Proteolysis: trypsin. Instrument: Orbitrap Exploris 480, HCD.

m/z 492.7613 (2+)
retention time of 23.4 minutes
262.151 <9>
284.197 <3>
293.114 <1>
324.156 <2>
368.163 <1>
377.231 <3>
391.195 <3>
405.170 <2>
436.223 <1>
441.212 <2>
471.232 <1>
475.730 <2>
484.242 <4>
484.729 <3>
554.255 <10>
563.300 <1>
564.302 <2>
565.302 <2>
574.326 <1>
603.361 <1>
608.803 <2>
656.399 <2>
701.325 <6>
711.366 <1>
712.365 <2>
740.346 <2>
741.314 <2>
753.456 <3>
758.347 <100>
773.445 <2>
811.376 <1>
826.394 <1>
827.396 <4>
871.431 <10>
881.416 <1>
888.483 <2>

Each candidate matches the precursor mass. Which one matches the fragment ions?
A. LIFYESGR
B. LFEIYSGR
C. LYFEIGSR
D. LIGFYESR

D fits best. Matched b and y ion counts: 3 for A, 2 for B, 3 for C and 8 for D.

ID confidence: high
Fragment matches: 262.151 -> y2 +SR; 391.195 -> y3 +E; 554.255 -> y4 +Y; 701.325 -> y5 +F; 758.347 -> y6 +G; 871.431 -> y7 +I; 436.223 -> y7++; 284.197 -> b3 +LIG; 741.314 -> y6-NH3; 293.114 -> int YE; 368.163 -> int GFY